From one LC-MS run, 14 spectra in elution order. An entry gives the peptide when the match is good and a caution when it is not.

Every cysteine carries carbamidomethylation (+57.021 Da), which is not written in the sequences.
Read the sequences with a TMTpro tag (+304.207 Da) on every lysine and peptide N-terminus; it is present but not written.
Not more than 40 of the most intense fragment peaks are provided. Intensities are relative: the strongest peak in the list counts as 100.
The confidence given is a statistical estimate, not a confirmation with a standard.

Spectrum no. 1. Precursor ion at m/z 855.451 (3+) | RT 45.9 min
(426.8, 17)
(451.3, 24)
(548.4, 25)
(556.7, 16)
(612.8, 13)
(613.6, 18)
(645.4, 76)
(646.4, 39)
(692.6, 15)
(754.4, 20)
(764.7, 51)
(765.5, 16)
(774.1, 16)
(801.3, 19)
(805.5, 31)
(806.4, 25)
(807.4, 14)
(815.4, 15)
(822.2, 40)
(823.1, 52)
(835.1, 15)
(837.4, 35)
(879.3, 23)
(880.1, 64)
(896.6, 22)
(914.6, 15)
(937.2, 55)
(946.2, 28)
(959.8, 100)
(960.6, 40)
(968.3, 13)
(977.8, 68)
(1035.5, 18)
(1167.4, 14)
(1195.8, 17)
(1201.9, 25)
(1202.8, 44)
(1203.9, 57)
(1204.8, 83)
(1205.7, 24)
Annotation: b2 2+ (426.8); y1 (451.3); y2 (548.4); b4 2+ (556.7); b5 2+ (612.8); y3 (645.4); y3 13C (646.4); b8 2+ (764.7); y4 (805.5); b9 2+ (822.2); b10 2+ (879.3); b11 2+ (959.8); y6 (1035.5)
Leading candidate: KDVCISTDDDCPPK isolated at M+2
Est. probability: 0.99
Not ruled out: -
PTMs: only the fixed ones | Measured neutral mass: 2563.331 Da (M+2 peak)

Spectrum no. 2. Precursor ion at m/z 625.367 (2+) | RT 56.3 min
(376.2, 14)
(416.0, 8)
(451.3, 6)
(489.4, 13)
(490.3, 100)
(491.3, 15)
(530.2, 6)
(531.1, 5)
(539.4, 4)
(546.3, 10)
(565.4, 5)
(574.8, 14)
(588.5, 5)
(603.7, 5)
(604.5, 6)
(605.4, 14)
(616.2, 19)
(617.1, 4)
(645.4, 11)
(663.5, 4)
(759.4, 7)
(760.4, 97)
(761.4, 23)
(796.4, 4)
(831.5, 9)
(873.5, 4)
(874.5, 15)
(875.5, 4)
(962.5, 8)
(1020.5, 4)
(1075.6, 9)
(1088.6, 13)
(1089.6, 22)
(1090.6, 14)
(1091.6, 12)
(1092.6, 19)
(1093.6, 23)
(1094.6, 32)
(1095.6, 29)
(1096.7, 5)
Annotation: b1 (376.2); b2 (489.4); y4 (490.3); y4 13C (491.3); b3 (546.3); y5 (605.4); parent-H2O 2+ (616.2); b4 (645.4); b5 (760.4); y7 (761.4); b6 (831.5); y8 (874.5); y8 13C (875.5); b7 (962.5); b8 (1075.6)
Leading candidate: ALGVN[+0.9840]AMLR
Est. probability: 0.98
Not ruled out: -
PTMs: deamidation on N5 | Measured neutral mass: 1248.719 Da

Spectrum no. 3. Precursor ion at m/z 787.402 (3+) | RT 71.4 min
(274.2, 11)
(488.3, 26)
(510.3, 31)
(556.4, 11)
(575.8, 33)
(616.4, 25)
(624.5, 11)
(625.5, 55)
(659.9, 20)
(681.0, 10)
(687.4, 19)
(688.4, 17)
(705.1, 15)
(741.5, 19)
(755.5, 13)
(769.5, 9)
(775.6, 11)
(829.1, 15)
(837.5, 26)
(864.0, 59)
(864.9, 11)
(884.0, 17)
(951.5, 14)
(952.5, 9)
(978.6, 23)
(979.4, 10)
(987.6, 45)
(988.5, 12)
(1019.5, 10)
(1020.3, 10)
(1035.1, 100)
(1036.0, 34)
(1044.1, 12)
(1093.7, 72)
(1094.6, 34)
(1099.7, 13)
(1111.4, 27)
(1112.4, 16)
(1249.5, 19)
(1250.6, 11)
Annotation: y2 (274.2); y4 (488.3); b6 2+ (510.3); y9 2+ (556.4); b7 2+ (575.8); y5 (616.4); b8 2+ (625.5); y6 (687.4); b11 2+ (837.5); b12-H2O 2+ (864.0); y8 (951.5); y8 13C (952.5); b14 2+ (987.6); b6 (1019.5); b15-H2O 2+ (1035.1); b15 2+ (1044.1); b16 2+ (1093.7); y9 (1111.4); y9 13C (1112.4); b8 (1249.5); b8 13C (1250.6)
Leading candidate: TLEQQDMVCYTAQTLVR
Est. probability: 0.90
Not ruled out: -
PTMs: only the fixed ones | Measured neutral mass: 2359.184 Da

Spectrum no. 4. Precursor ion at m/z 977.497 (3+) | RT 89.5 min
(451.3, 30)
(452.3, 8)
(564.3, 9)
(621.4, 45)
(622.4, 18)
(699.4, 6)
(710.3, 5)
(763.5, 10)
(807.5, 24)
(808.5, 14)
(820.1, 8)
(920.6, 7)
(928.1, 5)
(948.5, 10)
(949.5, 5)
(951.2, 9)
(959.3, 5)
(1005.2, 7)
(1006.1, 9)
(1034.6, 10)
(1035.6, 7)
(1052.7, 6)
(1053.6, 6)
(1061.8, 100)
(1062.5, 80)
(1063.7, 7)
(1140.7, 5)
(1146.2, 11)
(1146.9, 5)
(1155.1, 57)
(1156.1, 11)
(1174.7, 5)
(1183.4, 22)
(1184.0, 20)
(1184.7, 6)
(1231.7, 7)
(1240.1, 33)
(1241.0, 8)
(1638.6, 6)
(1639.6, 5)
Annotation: y1 (451.3); y1 13C (452.3); y2 (564.3); y3 (621.4); y3 13C (622.4); b10 2+ (699.4); y4 (807.5); y4 13C (808.5); b12 2+ (820.1); y5 (920.6); b14 2+ (948.5); y6 (1034.6); y6 13C (1035.6); b16 2+ (1061.8); b17-H2O 2+ (1146.2); b17 2+ (1155.1); b18-H2O 2+ (1174.7); b18 2+ (1183.4); b19 2+ (1240.1)
Leading candidate: AAGMN[+0.9840]MEEEEELQQNLWGLK isolated at M+1
Est. probability: 0.55
Not ruled out: AAGMNMEEEEELQQN[+0.9840]LWGLK isolated at M+1 (confidence 0.10); AAGMNMEEEEELQQ[+0.9840]NLWGLK isolated at M+1 (confidence 0.10); AAGMNMEEEEELQ[+0.9840]QNLWGLK isolated at M+1 (confidence 0.05)
Measured neutral mass: 2929.469 Da (M+1 peak)

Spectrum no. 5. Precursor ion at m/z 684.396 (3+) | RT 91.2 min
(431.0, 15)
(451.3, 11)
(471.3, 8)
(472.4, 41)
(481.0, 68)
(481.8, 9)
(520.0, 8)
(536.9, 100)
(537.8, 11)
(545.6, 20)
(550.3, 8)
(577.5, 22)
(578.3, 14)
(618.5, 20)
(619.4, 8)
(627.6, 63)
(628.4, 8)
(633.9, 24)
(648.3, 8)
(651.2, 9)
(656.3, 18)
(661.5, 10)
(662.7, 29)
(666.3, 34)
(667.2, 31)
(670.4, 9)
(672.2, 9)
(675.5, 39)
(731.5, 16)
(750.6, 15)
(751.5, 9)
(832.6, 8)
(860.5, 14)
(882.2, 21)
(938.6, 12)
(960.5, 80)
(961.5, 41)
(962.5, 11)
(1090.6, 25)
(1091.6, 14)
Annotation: y8 2+ (481.0); y9 2+ (545.6); y4 (550.3); b3 (618.5); b3 13C (619.4); b9 2+ (651.2); b4 (731.5); y6 (750.6); y6 13C (751.5); b5 (860.5); b13 2+ (882.2); b14 2+ (938.6); y8 (960.5); b7 (1090.6); b7 13C (1091.6)
Leading candidate: VTLIETEPLAEYVIR isolated at M+1
Est. probability: 0.99
Not ruled out: -
PTMs: only the fixed ones | Measured neutral mass: 2050.166 Da (M+1 peak)

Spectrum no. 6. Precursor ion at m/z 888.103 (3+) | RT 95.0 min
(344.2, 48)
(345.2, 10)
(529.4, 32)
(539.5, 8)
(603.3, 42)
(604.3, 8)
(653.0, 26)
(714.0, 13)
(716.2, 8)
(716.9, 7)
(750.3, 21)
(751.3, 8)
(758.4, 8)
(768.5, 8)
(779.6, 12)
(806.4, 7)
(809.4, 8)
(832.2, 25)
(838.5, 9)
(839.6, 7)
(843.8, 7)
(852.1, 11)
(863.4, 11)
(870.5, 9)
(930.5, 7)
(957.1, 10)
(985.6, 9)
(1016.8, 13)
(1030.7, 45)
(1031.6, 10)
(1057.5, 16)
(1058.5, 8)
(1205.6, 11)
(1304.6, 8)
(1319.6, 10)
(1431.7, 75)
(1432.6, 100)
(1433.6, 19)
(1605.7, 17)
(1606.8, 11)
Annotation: y9 2+ (529.4); b6 2+ (539.5); y5 (603.3); y5 13C (604.3); b8 2+ (653.0); y6 (750.3); y6 13C (751.3); b12 2+ (852.1); y7 (863.4); b5 (930.5); b14 2+ (957.1); b15 2+ (1030.7); y9 (1057.5); y9 13C (1058.5); b7 (1205.6); b8 (1304.6); b11 (1605.7); b11 13C (1606.8)
Leading candidate: TVYFDFQVGEDPPLFPSEN[+0.9840]R
Est. probability: 0.85
Not ruled out: -
PTMs: deamidation on N19 | Measured neutral mass: 2661.287 Da

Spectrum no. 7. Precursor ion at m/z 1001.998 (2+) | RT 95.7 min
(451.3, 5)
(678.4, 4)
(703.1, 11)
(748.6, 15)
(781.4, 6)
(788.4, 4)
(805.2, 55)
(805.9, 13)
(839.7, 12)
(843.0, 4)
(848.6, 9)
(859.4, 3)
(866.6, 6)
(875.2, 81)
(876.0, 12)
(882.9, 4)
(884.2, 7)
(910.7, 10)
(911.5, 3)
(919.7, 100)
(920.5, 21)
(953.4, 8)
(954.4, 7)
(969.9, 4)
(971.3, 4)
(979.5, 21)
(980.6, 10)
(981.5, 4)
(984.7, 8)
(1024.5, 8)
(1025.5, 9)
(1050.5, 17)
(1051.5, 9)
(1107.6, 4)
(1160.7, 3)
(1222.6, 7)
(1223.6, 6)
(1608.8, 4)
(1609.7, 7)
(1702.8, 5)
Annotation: b3 (678.4); y7 (781.4); b5 (866.6); y9 (953.4); b6 (979.5); b6 13C (980.6); y10 (1024.5); b7 (1050.5); b7 13C (1051.5); b8 (1107.6); b9 (1222.6); b9 13C (1223.6); b12 (1608.8)
Leading candidate: NQMSTIAGDCLLSAAF
Est. probability: 0.90
Not ruled out: -
PTMs: only the fixed ones | Measured neutral mass: 2001.981 Da

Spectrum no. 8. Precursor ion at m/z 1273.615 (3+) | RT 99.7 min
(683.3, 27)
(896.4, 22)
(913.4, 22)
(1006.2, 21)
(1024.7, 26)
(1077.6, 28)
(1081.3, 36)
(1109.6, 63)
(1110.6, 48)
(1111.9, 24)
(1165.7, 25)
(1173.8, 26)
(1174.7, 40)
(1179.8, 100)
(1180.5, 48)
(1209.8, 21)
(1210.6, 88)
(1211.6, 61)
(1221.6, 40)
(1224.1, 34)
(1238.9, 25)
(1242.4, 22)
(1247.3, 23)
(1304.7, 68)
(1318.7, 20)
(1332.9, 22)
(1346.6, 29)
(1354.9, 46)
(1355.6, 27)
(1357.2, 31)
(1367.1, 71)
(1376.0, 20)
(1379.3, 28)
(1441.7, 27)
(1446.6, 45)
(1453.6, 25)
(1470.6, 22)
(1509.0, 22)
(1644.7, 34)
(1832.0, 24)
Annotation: y6 (683.3); y8-NH3 (896.4); y8 (913.4); b15 2+ (1081.3); y10 (1109.6); y10 13C (1110.6); b17-H2O 2+ (1165.7); b17 2+ (1174.7); y11 (1210.6); y11 13C (1211.6); b19 2+ (1304.7); b20 2+ (1354.9); b22 2+ or y13-NH3 (1453.6); y13 (1470.6); b23-H2O 2+ (1509.0); b11 (1644.7)
Leading candidate: LTYSQETCEN[+0.9840]LQEM[+15.9949]LGELFTPVETPEAPNR isolated at M+1
Est. probability: 0.25
Not ruled out: LTYSQETCENLQEM[+15.9949]LGELFTPVETPEAPNR isolated at M+2 (confidence 0.20); LTYSQ[+0.9840]ETCENLQEM[+15.9949]LGELFTPVETPEAPNR isolated at M+1 (confidence 0.10)
The 1 Da shift has two readings: isotope or deamidation.
Measured neutral mass: 3817.823 Da (M+1 peak)

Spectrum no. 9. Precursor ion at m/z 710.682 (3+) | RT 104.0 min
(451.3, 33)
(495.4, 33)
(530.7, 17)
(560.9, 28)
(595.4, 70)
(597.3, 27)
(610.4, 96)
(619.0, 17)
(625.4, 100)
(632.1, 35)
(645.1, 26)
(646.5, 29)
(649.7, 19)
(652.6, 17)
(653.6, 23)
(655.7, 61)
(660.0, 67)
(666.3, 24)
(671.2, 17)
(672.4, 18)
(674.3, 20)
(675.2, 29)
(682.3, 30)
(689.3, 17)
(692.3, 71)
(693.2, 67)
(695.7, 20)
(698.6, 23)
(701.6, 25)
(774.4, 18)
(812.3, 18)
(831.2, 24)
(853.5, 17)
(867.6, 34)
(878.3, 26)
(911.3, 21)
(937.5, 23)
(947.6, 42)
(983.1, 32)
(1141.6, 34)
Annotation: b8 2+ (495.4); b9 2+ (560.9); b10 2+ (610.4); b11 2+ (660.0); b13 2+ (774.4); y6 (812.3); b14 2+ (867.6); y7 (911.3); b15 2+ (947.6); b16 2+ (983.1); y9 (1141.6)
Leading candidate: GSEVIAAGMVVNDWCAF
Est. probability: 0.90
Not ruled out: -
PTMs: only the fixed ones | Measured neutral mass: 2129.024 Da

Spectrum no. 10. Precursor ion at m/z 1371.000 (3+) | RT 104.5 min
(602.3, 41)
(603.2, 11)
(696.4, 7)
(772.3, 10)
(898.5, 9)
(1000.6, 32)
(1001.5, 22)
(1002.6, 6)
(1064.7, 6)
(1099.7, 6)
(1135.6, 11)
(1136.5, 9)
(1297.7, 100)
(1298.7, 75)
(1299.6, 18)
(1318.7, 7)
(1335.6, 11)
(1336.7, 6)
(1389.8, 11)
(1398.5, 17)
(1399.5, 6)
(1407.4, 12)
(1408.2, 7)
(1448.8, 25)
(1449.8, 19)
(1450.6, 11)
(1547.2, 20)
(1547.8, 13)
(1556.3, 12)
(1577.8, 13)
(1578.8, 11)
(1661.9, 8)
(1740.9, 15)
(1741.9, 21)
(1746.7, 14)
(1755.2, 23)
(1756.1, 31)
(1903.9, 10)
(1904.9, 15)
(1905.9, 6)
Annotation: y5 (602.3); y5 13C (603.2); y7 (772.3); y9 (1000.6); y9 13C (1001.5); b6 (1064.7); y10 (1099.7); b7 (1135.6); b7 13C (1136.5); y12 (1297.7); y12 13C (1298.7); b9-NH3 (1318.7); b9 (1335.6); b9 13C (1336.7); b21 2+ (1407.4); b10 (1448.8); b10 13C (1449.8); b11 (1577.8); b11 13C (1578.8); y16 or b12 (1740.9); b28 2+ (1755.2); b13 (1903.9)
Leading candidate: QTWESQASLIEYYSDYTENSIPTVDLGIPNTDR isolated at M+1
Est. probability: 0.75
Not ruled out: Q[+0.9840]TWESQASLIEYYSDYTENSIPTVDLGIPNTDR (confidence 0.05); QTWESQASLIEYYSDYTEN[+0.9840]SIPTVDLGIPNTDR (confidence 0.05)
The 1 Da shift has two readings: isotope or deamidation.
Measured neutral mass: 4109.978 Da (M+1 peak)

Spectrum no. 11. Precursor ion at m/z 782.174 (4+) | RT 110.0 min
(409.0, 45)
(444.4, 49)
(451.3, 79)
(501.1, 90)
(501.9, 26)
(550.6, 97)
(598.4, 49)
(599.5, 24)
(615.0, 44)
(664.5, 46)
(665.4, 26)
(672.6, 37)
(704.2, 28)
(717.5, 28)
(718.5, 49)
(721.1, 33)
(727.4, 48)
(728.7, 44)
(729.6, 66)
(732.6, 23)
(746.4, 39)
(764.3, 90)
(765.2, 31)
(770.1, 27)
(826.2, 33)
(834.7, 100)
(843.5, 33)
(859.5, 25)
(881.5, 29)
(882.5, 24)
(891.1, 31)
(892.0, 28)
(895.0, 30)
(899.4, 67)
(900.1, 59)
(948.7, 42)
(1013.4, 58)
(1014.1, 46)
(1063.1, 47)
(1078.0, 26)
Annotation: y1 (451.3); y2 (598.4); y2 13C (599.5); y8 2+ (664.5); a4 (717.5); y3 (727.4); b11 2+ (728.7); y11 2+ (834.7); a6 (859.5); y12 2+ (891.1); b14 2+ (899.4); y13 2+ (948.7); y14 2+ (1013.4); b17 2+ (1078.0)
Leading candidate: VNINAALVEDIINLEEVNEEM[+15.9949]K isolated at M+2
Est. probability: 0.40
Not ruled out: VNINAALVEDIIN[+0.9840]LEEVNEEM[+15.9949]K isolated at M+1 (confidence 0.25); VN[+0.9840]INAALVEDIINLEEVNEEM[+15.9949]K isolated at M+1 (confidence 0.10); VNIN[+0.9840]AALVEDIINLEEVNEEM[+15.9949]K isolated at M+1 (confidence 0.10)
The 1 Da shift has two readings: isotope or deamidation.
Measured neutral mass: 3124.667 Da (M+2 peak)

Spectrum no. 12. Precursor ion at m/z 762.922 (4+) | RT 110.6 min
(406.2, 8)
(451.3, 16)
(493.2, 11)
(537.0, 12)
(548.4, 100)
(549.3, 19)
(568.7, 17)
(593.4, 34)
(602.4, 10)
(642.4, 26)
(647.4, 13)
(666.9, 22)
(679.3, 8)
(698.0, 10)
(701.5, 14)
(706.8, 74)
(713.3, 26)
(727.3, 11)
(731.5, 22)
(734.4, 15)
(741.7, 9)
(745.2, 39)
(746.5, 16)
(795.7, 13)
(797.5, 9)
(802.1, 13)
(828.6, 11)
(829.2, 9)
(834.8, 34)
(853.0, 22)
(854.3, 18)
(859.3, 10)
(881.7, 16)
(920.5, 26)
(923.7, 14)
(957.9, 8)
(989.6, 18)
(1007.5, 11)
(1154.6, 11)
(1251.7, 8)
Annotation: y1 (451.3); y2 (548.4); y2 13C (549.3); y3 (647.4); y11 2+ (701.5); b10 2+ (731.5); y4 (746.5); b13 2+ (853.0); y14 2+ (859.3); b14 2+ (881.7); y15 2+ (923.7); b6 (989.6); b21 2+ (1251.7)
Leading candidate: PMDELVTLEEADGGSDILLVVPK
Est. probability: 0.90
Not ruled out: -
PTMs: only the fixed ones | Measured neutral mass: 3047.659 Da

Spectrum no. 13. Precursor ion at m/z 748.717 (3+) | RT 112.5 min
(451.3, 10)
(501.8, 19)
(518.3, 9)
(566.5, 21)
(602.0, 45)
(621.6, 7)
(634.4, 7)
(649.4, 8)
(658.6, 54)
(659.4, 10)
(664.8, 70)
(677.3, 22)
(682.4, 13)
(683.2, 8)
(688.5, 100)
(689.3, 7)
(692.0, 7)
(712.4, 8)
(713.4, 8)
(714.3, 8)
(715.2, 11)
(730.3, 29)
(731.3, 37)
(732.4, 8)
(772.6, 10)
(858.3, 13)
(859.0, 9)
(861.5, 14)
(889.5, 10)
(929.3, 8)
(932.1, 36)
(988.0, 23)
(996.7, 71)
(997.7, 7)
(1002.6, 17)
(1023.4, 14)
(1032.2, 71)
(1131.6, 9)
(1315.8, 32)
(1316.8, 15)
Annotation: b6 2+ (501.8); b7 2+ (566.5); b8 2+ (602.0); b9-H2O 2+ (649.4); b9 2+ (658.6); y6-H2O (683.2); b11 2+ (772.6); b13 2+ (858.3); a5 (861.5); b5 (889.5); y8 (929.3); b14 2+ (932.1); b15 2+ (996.7); b6 (1002.6); b16 2+ (1032.2); b7 (1131.6); b9 (1315.8); b9 13C (1316.8)
Leading candidate: ITEQLIEAINNGDFEAY
Est. probability: 0.90
Not ruled out: -
PTMs: only the fixed ones | Measured neutral mass: 2243.129 Da

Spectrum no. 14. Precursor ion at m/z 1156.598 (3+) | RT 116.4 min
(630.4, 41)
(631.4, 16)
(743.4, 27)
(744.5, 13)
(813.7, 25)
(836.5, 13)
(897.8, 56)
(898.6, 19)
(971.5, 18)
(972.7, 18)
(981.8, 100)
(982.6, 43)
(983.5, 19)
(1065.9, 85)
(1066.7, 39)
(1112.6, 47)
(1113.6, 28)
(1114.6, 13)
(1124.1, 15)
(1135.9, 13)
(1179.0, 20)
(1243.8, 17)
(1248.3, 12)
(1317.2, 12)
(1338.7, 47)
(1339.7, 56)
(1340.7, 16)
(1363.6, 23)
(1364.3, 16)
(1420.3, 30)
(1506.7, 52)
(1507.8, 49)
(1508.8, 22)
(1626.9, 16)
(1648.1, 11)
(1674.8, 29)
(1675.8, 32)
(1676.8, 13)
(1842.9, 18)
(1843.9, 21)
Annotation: y6 (630.4); y6 13C (631.4); y7 (743.4); y7 13C (744.5); y14 2+ (813.7); b5 (836.5); y16 2+ (897.8); y9 (971.5); y18-H2O 2+ (972.7); y18 2+ (981.8); y20 2+ (1065.9); b7 (1112.6); b7 13C (1113.6); y22 2+ (1179.0); b9 (1338.7); b22 2+ (1363.6); b11 (1506.7); b11 13C (1507.8); b13 (1674.8); b13 13C (1675.8); b15 (1842.9); b15 13C (1843.9)
Leading candidate: EFLAAM[+15.9949]EPEPAPAPAPEEWLDILGN[+0.9840]GLLR
Est. probability: 0.80
Not ruled out: -
Measured neutral mass: 3466.772 Da

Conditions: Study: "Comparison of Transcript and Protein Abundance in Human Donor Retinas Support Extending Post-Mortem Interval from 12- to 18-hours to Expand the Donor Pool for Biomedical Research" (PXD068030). The biological material was derived from Homo sapiens. Sample conditions: material: retina (macular punch inferior to fovea); mixed in multiplex: post-mortem interval 12 h and 18 h, 7 donors; fraction: high pH fraction 25% acetonitrile. The proteins were cleaved with trypsin. Run on Orbitrap Eclipse, fragmented with CID. Fragment m/z values are accurate only to about 0.5.